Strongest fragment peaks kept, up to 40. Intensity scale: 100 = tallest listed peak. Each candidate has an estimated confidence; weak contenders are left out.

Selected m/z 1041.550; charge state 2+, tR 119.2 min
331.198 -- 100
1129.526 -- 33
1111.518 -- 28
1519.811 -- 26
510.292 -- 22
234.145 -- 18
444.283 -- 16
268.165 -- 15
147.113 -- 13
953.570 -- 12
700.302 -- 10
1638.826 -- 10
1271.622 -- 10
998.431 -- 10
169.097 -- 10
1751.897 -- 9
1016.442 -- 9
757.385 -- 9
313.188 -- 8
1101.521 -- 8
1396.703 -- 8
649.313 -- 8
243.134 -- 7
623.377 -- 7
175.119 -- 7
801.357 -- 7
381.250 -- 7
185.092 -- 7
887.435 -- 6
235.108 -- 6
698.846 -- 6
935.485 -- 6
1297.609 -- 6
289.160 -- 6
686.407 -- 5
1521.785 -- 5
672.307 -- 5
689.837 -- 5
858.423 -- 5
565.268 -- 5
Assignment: YAVDNHTQSIPAVLEIPSK (99%)
Formula: C93H148N24O30 | Backbone bonds with an ion: 11 of 18 | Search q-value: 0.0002 | Source protein: Probable V-type proton ATPase subunit F (vha-9, Q23680) | Protein's organism: Caenorhabditis elegans | Order not fixed by the main ion series: Y1-A2, V3-H6, Q8-S9, P11-A12, L14-E15
Labelled peaks: y3 331.20 | b10 1129.53 | b10-H2O 1111.52 | internal PAVLE 510.29 | y2 234.15 | y4 444.28 | internal PAV 268.17 | y1 147.11 | y9 953.57 | b6 700.30 | b15 1638.83 | b9-H2O 998.43 | internal PA 169.10 | b16 1751.90 | b9 1016.44 | y3-H2O 313.19 | b13 1396.70 | b12^2+ 649.31 | internal LE 243.13 | internal PAVLEI 623.38 | b7 801.36 | internal IPAV 381.25 | internal PS 185.09 | b2 235.11 | b13^2+ 698.85 | b12 1297.61 | y6 686.41 | a6 672.31 | b13-H2O^2+ 689.84 | b10^2+ 565.27

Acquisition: The study's record names Caenorhabditis elegans and Homo sapiens. Cleavage enzyme: trypsin. MS2 spectra: HCD, acquired on Q Exactive HF.